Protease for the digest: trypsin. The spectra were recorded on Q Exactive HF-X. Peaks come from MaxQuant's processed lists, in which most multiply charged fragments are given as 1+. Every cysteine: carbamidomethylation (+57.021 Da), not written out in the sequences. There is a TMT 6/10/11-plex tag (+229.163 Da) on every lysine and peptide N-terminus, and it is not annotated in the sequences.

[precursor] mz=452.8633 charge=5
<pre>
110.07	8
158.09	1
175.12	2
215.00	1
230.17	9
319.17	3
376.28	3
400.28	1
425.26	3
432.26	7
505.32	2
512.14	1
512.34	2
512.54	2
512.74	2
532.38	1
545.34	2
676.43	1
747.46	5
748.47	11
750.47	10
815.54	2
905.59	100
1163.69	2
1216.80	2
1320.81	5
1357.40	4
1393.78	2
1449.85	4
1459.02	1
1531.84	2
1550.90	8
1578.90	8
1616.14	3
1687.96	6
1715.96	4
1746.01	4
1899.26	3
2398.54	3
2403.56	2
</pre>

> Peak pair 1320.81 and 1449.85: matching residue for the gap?
The observed gap, 129.04, agrees with the residue mass of glutamate (E), 129.04.

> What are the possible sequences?
SSSKKDEEHILSGR
Chance of being right: 99%

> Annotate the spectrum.
230.17 = intact tag, 1578.90 = b8, 1550.90 = a8, 110.07 = Imm-H, 432.26 = y4, 1687.96 = a9, 1320.81 = b6, 1449.85 = b7, 1715.96 = b9, 319.17 = y3, 175.12 = y1, 545.34 = y5, 158.09 = y1-NH3

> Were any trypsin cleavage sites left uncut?
The peptide has 2, after K4 and K5.

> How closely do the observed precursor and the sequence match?
The m/z calculates to 452.8631, so the error is +0.4 ppm.

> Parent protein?
GPALPP motifs-containing protein 1 (GPALPP1, Q8IXQ4), residues 243 to 256.